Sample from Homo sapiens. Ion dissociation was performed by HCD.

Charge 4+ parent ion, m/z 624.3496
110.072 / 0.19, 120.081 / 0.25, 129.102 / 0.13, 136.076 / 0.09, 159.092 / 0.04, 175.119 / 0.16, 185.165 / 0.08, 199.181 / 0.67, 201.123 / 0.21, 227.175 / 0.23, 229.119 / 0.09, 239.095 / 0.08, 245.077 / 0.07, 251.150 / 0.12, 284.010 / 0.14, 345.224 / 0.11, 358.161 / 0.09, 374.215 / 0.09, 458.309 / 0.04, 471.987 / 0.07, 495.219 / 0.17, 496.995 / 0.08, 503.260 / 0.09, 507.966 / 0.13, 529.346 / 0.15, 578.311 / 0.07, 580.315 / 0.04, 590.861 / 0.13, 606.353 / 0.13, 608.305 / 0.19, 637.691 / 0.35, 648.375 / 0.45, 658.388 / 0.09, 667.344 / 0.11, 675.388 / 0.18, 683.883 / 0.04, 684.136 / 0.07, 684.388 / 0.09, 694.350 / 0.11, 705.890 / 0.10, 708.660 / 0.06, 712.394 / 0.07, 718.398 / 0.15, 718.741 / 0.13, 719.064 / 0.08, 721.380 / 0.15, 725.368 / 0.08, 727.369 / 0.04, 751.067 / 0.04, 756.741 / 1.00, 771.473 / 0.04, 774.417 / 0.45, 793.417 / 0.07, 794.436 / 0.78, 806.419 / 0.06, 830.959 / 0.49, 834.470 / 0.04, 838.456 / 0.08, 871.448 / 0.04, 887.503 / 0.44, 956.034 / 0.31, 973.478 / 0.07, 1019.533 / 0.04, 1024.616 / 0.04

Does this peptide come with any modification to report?
No reportable modification.

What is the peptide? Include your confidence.
ILDEIHLLHDDRGPVLEALVAR
Estimated confidence: 0.99

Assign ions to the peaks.
175.119 → y1
345.224 → y3
458.309 → y4
529.346 → y5
658.388 → y6
771.473 → y7
1024.616 → y10
590.861 → y11++
648.375 → y12++
705.890 → y13++
774.417 → y14++
830.959 → y15++
887.503 → y16++
956.034 → y17++
637.691 → y17+++
675.388 → y18+++
718.398 → y19+++
756.741 → y20+++
794.436 → y21+++
227.175 → b2
834.470 → b7
727.369 → b12-NH3++
199.181 → a2
201.123 → LD-CO internal
229.119 → LD internal
245.077 → DE internal
251.150 → IH internal
358.161 → LDE internal
495.219 → DEIH internal
110.072 → immonium H

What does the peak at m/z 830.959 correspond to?
The signal at m/z 830.959 corresponds to y15++, namely the last 15 residues (LHDDRGPVLEALVAR), charge 2+.

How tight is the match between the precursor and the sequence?
The expected m/z is 624.3499, making the error -0.4 ppm.

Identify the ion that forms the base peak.
Peak m/z 756.741 -> y20+++: the last 20 residues (DEIHLLHDDRGPVLEALVAR), charge 3+.